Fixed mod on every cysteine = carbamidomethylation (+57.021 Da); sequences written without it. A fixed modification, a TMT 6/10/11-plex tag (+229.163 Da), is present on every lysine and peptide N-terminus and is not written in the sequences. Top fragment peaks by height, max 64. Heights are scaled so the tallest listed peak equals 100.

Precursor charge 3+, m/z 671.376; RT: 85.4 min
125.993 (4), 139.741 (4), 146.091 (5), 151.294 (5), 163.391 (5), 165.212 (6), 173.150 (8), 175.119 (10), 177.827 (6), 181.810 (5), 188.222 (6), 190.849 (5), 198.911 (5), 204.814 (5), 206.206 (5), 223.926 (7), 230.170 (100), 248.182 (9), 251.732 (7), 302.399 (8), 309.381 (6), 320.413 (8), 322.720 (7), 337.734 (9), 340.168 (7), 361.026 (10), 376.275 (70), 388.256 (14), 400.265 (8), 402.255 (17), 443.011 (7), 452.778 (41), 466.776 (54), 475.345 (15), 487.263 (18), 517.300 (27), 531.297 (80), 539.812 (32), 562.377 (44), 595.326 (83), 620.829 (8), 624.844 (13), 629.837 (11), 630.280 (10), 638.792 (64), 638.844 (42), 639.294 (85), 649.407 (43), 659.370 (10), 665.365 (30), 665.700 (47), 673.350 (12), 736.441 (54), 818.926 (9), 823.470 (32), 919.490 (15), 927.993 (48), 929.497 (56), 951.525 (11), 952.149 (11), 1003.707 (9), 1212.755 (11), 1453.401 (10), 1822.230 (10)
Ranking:
- KSEEEQSSSSVK	0.99
Molecular formula: C76[13C]12H149N18[15N]3O31
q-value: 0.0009
Measured neutral mass: 2011.106 Da
Peptide ends: one end was not made by the enzyme
Peak labels: 376.275 is y1 +K, 475.345 is y2 +V, 562.377 is y3 +S, 649.407 is y4 +S, 736.441 is y5 +S, 823.470 is y6 +S, 951.525 is y7 +Q, 337.734 is b2 2+ +KS, 402.255 is b3 2+ +E, 466.776 is b4 2+ +E, 531.297 is b5 2+ +E, 595.326 is b6 2+ +Q, 638.844 is b7 2+ +S, 818.926 is b11 2+, 629.837 is b7-H2O 2+, 673.350 is b8-H2O 2+, 665.365 is precursor-H2O 3+, 665.700 is precursor-NH3 3+, 230.170 is cleaved tag

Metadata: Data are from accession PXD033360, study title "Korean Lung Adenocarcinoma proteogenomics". Species sampled: Homo sapiens. Proteins were cut into peptides with trypsin. Fragmentation by HCD; spectra measured on Q Exactive.